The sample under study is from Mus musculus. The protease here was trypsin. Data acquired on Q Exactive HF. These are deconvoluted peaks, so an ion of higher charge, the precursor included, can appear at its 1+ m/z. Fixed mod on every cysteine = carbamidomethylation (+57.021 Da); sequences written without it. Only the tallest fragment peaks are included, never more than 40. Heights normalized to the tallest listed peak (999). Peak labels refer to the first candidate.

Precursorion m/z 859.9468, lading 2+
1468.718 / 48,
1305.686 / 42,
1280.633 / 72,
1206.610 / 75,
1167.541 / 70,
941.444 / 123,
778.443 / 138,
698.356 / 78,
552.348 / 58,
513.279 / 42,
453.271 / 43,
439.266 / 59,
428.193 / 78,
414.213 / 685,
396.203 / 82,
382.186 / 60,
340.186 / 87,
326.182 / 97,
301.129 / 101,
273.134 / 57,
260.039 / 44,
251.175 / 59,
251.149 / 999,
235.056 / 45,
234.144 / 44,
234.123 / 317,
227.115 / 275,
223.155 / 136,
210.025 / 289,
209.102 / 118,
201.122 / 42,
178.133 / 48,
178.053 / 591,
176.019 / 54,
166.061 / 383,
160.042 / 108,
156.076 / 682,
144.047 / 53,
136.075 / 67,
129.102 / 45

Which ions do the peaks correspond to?
y_1 +H (156.076); y_2 +A (227.115); y_3 +V (326.182); y_4 +L (439.266); y_5 +L (552.348); y_7 +PE (778.443); y_11 (1206.610); y_12 +V (1305.686); b_2 +IH (251.149); b_3 +Y (414.213); b_4 +V (513.279); b_6 +GQ (698.356); b_8 +NE (941.444); b_10 +PE (1167.541); b_11 +L (1280.633); y_2-H2O (209.102); b_3-H2O (396.203); a_2 (223.155); internal-HY-CO (273.134); internal-HY (301.129); internal-PEL (340.186); internal-PELL (453.271); imm(Y) (136.075)

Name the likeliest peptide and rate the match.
{"IHYVGQNEPELLVAH": "99%"}

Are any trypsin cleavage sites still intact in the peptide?
No missed sites.

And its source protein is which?
Heme oxygenase 2 (Hmox2, O70252), residues 137 to 151.